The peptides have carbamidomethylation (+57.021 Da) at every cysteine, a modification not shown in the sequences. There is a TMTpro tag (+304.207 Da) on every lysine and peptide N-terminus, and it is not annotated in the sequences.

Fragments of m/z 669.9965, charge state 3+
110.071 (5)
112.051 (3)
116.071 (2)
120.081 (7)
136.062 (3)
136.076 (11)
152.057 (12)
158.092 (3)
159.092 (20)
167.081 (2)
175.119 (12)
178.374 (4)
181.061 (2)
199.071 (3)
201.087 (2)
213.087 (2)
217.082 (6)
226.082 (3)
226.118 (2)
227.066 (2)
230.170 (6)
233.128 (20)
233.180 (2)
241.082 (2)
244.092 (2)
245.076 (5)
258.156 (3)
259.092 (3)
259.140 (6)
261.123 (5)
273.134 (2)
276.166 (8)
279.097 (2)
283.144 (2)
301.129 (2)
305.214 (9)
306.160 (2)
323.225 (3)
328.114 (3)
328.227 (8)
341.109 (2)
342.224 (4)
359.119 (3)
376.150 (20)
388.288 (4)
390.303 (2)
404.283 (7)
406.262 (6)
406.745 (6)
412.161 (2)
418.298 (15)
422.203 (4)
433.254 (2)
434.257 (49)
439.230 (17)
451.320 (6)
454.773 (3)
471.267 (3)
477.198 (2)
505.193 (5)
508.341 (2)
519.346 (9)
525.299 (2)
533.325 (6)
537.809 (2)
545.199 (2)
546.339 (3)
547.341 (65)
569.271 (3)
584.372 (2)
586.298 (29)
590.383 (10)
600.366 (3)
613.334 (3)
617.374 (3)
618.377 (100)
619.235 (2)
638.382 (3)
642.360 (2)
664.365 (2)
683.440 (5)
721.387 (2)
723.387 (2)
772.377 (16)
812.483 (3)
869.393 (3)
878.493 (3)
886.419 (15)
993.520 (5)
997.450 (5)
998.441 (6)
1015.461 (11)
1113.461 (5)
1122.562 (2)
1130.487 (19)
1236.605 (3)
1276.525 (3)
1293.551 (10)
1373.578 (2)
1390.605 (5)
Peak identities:
mz,ion
175.119,y1 +R
276.166,y2 +T
439.230,y3 +Y
586.298,y4 +F
772.377,y5 +W
886.419,y6 +N
1015.461,y7 +E
1130.487,y8 +D
1293.551,y9 +Y
1390.605,y10 +P
434.257,b1 +E
547.341,b2 +L
618.377,b3 +A
878.493,b5 +PY
993.520,b6 +D
1122.562,b7 +E
1236.605,b8 +N
158.092,y1-17
258.156,y2-18
259.140,y2-17
422.203,y3-17
569.271,y4-17
869.393,y6-17
997.450,y7-18
998.441,y7-17
1113.461,y8-17
1276.525,y9-17
1373.578,y10-17
600.366,b3-18
406.262,a1
519.346,a2
590.383,a3
217.082,int DE-28
226.082,int EN-18
227.066,int DE-18
233.128,int PY-28
244.092,int EN
245.076,int DE
261.123,int PY
273.134,int NW-28
279.097,int YD
301.129,int NW
341.109,int DEN-18
359.119,int DEN
376.150,int PYD
505.193,int PYDE
545.199,int DENW
619.235,int PYDEN
120.081,imm F
136.076,imm Y
159.092,imm W
305.214,cleaved tag
Rank 1: ELAPYDENWFYTR, confident
Modified residues: only the fixed ones; Chemical formula: C88[13C]7H131N19[15N]2O27; Explained intensity: 77%; Bonds covered: 12 of 12; Order not fixed by the main ion series: none

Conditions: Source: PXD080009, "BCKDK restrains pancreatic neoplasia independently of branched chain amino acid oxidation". The biological source of the sample is Mus musculus. Experimental condition: material: pancreas tissue; extract: phosphopeptide enrichment (Fe-NTA). Digestion protease: trypsin. Measured on Orbitrap Fusion Lumos (HCD).